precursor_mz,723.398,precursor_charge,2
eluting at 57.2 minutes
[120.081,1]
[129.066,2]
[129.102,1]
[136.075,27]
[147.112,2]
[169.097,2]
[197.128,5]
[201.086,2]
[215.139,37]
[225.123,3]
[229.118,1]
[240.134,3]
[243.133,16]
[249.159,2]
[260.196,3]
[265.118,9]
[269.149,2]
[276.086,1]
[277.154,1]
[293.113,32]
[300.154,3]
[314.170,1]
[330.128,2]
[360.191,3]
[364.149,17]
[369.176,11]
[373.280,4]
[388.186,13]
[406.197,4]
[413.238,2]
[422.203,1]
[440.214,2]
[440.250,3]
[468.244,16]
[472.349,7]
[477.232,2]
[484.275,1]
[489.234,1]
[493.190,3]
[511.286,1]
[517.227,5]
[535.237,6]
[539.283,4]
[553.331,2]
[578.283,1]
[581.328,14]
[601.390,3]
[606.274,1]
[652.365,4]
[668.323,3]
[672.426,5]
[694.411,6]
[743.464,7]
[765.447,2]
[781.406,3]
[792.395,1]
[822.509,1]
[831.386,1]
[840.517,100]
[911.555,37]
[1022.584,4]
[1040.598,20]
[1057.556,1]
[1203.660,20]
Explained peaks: 129.102 (y(1)-H2O) | 136.075 (imm. Y) | 147.112 (y(1)) | 169.097 (int. AP) | 201.086 (int. EA) | 215.139 (a(2)) | 225.123 (b(2)-H2O) | 229.118 (int. EV) | 240.134 (int. APA) | 243.133 (b(2)) | 249.159 (int. IY-CO) | 260.196 (y(2)) | 265.118 (int. YE-CO) | 277.154 (int. IY) | 293.113 (int. YE) | 300.154 (int. AEV) | 364.149 (int. YEA) | 369.176 (int. EAPA) | 373.280 (y(3)) | 388.186 (b(3)-H2O) | 406.197 (b(3)) | 413.238 (int. AEVI) | 468.244 (int. PAAEV) | 472.349 (y(4)) | 477.232 (int. IYEA) | 517.227 (b(4)-H2O) | 535.237 (b(4)) | 578.283 (a(5)) | 581.328 (int. PAAEVI) | 601.390 (y(5)) | 606.274 (b(5)) | 672.426 (y(6)) | 743.464 (y(7)) | 822.509 (y(8)-H2O) | 840.517 (y(8)) | 911.555 (y(9)) | 1022.584 (y(10)-H2O) | 1040.598 (y(10)) | 1203.660 (y(11))
First choice: EIYEAPAAEVILK
Estimated confidence: 99%
Modified residues: none; Matched intensity: 89%; Bond coverage: 11 of 12; Source protein: Argininosuccinate synthase (argG, P63644); Protein positions: 268-280; Species: Staphylococcus aureus

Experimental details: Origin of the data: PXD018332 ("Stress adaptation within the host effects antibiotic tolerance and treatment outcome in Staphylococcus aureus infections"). Source species: Staphylococcus aureus. The study asks how host-mediated stress (acidic pH, neutrophils, murine abscesses) and antibiotic treatment promote antibiotic-tolerant persisters in Staphylococcus aureus. Proteomics of insoluble protein fractions was used to link protein aggregation with dormancy and regrowth. Sample details: extract: insoluble protein fraction, trypsin digest. The protease here was trypsin. Mass spectrometer: Q Exactive.